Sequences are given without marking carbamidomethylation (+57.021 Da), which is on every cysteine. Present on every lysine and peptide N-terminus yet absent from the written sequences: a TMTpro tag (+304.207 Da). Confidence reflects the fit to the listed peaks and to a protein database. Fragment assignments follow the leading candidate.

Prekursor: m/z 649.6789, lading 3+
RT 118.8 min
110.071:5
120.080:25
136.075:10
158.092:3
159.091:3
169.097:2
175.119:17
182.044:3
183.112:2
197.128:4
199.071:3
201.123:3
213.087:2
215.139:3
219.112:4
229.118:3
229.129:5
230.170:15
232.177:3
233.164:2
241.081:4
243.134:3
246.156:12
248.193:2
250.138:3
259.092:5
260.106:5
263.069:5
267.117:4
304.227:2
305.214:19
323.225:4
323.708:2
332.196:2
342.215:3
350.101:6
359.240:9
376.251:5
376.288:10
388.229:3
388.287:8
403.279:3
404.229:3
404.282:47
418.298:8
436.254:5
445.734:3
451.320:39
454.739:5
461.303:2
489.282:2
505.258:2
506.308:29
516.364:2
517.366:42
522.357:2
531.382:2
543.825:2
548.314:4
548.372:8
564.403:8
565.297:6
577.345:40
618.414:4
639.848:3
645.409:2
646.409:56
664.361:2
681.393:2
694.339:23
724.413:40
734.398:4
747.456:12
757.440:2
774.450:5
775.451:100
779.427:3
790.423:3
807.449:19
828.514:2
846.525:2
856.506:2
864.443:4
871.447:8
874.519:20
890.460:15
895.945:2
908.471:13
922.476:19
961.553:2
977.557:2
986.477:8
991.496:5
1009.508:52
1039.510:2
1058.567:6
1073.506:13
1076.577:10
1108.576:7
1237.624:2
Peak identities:
m/z 175.119: y1 +R
m/z 246.156: y2 +A
m/z 359.240: y3 +I
m/z 506.308: y4 +F
m/z 577.345: y5 +A
m/z 724.413: y6 +F
m/z 871.447: y7 +M[Oxidation]
m/z 986.477: y8 +D
m/z 1073.506: y9 +S
m/z 404.282: b1 +V
m/z 517.366: b2 +I
m/z 646.409: b3 +E
m/z 775.451: b4 +E
m/z 874.519: b5 +V
m/z 961.553: b6 +S
m/z 1076.577: b7 +D
m/z 158.092: y1-NH3
m/z 229.129: y2-NH3
m/z 342.215: y3-NH3
m/z 489.282: y4-NH3
m/z 807.449: y7-CH4SO
m/z 922.476: y8-CH4SO
m/z 1009.508: y9-CH4SO
m/z 1108.576: y10-CH4SO
m/z 1237.624: y11-CH4SO
m/z 757.440: b4-H2O
m/z 856.506: b5-H2O
m/z 1058.567: b7-H2O
m/z 376.288: a1
m/z 618.414: a3
m/z 747.456: a4
m/z 846.525: a5
m/z 201.123: EV-CO internal
m/z 215.139: IE-CO internal
m/z 219.112: FA internal
m/z 229.118: EV internal
m/z 241.081: EE-H2O internal
m/z 243.134: IE internal
m/z 259.092: EE internal
m/z 263.069: DM[Oxidation] internal
m/z 332.196: AFI internal
m/z 350.101: SDM[Oxidation] internal
m/z 120.080: immonium F
m/z 305.214: whole tag
Top hit: VIEEVSDM[Oxidation]FAFIAR
Estimated confidence: 99%
Modified residues: oxidation on M8 | Elemental formula: C82[13C]7H140N18[15N]2O26S | Theoretical neutral mass: 1946.0144 Da | Mass error: +0.2 ppm | Intensity explained: 70% | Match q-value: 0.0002 | Measured neutral mass: 1946.015 Da | Order not fixed by the main ion series: none

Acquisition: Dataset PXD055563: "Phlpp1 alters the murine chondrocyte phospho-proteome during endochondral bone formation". Biological source: Mus musculus. Sample details: material: chondrocytes; extract: total protein (unenriched); fraction: 03. The peptides come from proteins digested with trypsin. Measured on Orbitrap Fusion Lumos.